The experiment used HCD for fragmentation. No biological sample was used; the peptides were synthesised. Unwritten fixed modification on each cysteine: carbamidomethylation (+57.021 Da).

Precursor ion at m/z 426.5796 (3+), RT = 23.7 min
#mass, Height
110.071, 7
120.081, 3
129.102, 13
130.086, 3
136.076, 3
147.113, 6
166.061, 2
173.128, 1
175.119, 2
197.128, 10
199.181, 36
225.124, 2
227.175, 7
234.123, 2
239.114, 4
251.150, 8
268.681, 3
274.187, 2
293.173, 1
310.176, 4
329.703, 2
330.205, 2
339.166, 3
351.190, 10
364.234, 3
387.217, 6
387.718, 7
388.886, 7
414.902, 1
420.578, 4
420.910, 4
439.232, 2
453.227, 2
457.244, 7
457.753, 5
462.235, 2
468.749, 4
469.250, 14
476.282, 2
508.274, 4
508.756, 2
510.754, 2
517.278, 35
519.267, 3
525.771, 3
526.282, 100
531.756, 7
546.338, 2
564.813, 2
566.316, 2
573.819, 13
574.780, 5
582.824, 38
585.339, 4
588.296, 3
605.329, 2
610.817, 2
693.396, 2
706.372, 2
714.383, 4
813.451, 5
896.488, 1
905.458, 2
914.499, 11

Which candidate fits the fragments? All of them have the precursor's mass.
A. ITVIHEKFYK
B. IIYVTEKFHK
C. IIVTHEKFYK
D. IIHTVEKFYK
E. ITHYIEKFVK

IIHTVEKFYK (D). b and y ions matched to peaks: 9 for A, 5 for B, 11 for C, 15 for D and 4 for E.

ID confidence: almost certain, 99%
Peak assignments:
m/z 110.071: Imm-H
m/z 120.081: Imm-F
m/z 129.102: y1-H2O
m/z 130.086: y1-NH3
m/z 136.076: Imm-Y
m/z 147.113: y1
m/z 199.181: a2
m/z 227.175: b2
m/z 239.114: int. HT
m/z 251.150: int. IH
m/z 293.173: y4 2+
m/z 310.176: y2
m/z 351.190: y8 3+
m/z 364.234: b3
m/z 388.886: y9 3+
m/z 420.578: prec-H2O 3+
m/z 420.910: prec-H2O 3+ M+1
m/z 439.232: y3-H2O
m/z 457.244: y3
m/z 457.753: y7 2+
m/z 517.278: y8-H2O 2+
m/z 526.282: y8 2+
m/z 546.338: b5-H2O
m/z 566.316: b9 2+
m/z 573.819: y9-H2O 2+
m/z 582.824: y9 2+
m/z 585.339: y4
m/z 693.396: b6
m/z 714.383: y5
m/z 813.451: y6
m/z 896.488: y7-H2O
m/z 914.499: y7